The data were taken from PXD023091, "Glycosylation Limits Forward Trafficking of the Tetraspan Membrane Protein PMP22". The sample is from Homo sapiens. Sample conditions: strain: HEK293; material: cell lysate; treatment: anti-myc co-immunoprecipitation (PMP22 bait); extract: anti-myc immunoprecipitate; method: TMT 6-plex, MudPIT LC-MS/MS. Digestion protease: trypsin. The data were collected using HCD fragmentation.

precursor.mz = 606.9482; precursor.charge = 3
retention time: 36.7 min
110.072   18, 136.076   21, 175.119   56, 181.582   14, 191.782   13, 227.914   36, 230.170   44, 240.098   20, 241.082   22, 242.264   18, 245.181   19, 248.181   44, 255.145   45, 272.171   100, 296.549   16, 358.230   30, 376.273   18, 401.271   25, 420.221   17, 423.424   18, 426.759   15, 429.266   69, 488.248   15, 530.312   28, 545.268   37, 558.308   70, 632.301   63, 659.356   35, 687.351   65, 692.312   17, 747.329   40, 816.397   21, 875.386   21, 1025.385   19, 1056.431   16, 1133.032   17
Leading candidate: [+229.1629]-GAAEEEQQDSGSEPR [0.99]
Monoisotopic mass: 1817.8231 Da
Precursor mass error: -0.2 ppm
Intensity explained: 67%
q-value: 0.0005
Organism: Homo sapiens
Measured neutral mass: 1817.823 Da
Order not fixed by the main ion series: G1-A2, S12-E13
Peak labels:
175.119: y1
230.170: cleaved tag
255.145: y2-NH3
272.171: y2
358.230: b2
401.271: a3
429.266: b3
488.248: y4
530.312: a4
545.268: y5
558.308: b4
632.301: y6
659.356: a5
687.351: b5
747.329: y7
816.397: b6
875.386: y8